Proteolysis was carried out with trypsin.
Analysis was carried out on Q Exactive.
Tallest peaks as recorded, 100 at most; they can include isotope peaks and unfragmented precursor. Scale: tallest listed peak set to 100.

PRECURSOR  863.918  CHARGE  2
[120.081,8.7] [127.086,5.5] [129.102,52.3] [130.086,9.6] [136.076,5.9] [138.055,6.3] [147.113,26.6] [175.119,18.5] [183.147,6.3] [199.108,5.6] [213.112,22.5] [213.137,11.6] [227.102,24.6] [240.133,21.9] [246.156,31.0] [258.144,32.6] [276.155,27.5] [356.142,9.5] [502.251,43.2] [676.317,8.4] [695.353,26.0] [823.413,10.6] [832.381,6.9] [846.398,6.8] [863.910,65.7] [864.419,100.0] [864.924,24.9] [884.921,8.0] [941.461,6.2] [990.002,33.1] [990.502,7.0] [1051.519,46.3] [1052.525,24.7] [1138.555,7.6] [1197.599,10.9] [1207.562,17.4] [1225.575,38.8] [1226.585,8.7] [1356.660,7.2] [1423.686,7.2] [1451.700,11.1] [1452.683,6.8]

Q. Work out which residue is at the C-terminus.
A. That is lysine (K).

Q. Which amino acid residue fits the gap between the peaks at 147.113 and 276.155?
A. The two peaks differ by 129.042; this matches glutamate (E), residue mass 129.043.

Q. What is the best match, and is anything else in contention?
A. {"FLRYDQIDSSPEEK": "high"}

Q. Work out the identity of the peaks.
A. 120.081 F immonium, 129.102 y1-H2O, 130.086 y1-NH3, 136.076 Y immonium, 147.113 y1, 199.108 int PE-CO, 227.102 int PE, 258.144 y2-H2O, 276.155 y2, 502.251 y4, 676.317 y6, 695.353 b5, 823.413 b6, 1051.519 b8, 1052.525 b8 isotope, 1138.555 b9, 1197.599 a10, 1207.562 b10-H2O, 1225.575 b10, 1226.585 b10 isotope

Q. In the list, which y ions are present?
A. y1, y2, y4 and y6.